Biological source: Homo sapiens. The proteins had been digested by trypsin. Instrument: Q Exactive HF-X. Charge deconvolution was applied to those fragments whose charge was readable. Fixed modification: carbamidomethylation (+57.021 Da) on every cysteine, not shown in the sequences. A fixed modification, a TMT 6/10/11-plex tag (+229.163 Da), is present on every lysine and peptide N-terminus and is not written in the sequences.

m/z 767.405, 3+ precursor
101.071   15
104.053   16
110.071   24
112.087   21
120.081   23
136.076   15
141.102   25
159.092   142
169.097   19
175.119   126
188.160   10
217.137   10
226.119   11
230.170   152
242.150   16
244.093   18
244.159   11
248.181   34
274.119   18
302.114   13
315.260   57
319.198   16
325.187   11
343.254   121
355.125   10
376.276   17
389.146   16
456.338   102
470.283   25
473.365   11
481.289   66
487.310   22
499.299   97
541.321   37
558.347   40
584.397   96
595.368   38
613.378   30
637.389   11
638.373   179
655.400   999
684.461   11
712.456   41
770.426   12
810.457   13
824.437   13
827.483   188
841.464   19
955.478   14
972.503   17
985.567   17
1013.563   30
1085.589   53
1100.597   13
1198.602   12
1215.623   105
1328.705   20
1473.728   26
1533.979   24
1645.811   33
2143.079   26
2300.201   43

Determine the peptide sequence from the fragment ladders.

Precursor: m/z 767.405; charge: 3+; neutral mass: 2299.193 Da.

For the y series, read from the C-terminus and start from water plus a proton (19.018):
y1 175.119: +156.101 = R
y? 487.310: +312.191 = tentatively R + R
y? 558.347: +71.037 = A
y? 655.400: +97.053 = P
y? 770.426: +115.026 = D
y? 841.464: +71.038 = A
y? 972.503: +131.039 = M
y? 1085.589: +113.086 = L/I
y? 1473.728: +388.139 = residues not identified by this step
The gap from the last y ion to the whole peptide (MH+) is 826.47, which corresponds to residues not identified by this step

The b series goes from the N-terminus, and its starting value is a proton (1.007):
b1 343.254: +342.247 = L/I with the terminal +229.16
b2 456.338: +113.084 = L/I
b3 584.397: +128.059 = Q
b4 712.456: +128.059 = Q
b5 827.483: +115.027 = D
b6 1013.563: +186.080 = W
b7 1100.597: +87.034 = S
b8 1215.623: +115.026 = D
b9 1328.705: +113.082 = L/I
b? 1645.811: +317.106 = a gap that could be M + W

These singly charged ions give only part of the sequence: LLQQDWSDLMADPA[gap 312.191]R. Any L could be I.

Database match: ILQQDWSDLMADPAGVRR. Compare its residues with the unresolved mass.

312.191 = GVR (calculated 312.191)
Calculated mass 2299.195 Da; observed 2299.193 Da.

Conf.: 0.99
Peak identities: imm(Q) 101.071; imm(M) 104.053; imm(R-NH3) 112.087; PA-CO internal 141.102; imm(W) 159.092; PA internal 169.097; y1 175.119; PAG internal 226.119; tag ion 230.170; LQ internal 242.150; QD internal 244.093; y4²⁺ 244.159; WS internal 274.119; DW internal 302.114; a1 315.260; PAGV internal 325.187; b1 343.254; DWS internal 389.146; b2 456.338; y4-NH3 470.283; PAGVR internal 481.289; y4 487.310; y5-NH3 541.321; y5 558.347; b3 584.397; y6-NH3 638.373; y6 655.400; a4 684.461; b4 712.456; y7 770.426; b5-NH3 810.457; y8-NH3 824.437; b5 827.483; y8 841.464; y9-NH3 955.478; y9 972.503; a6 985.567; b6 1013.563; y10 1085.589; b7 1100.597; b8-NH3 1198.602; b8 1215.623; b9 1328.705; y13 1473.728; b12 1645.811; p 2300.201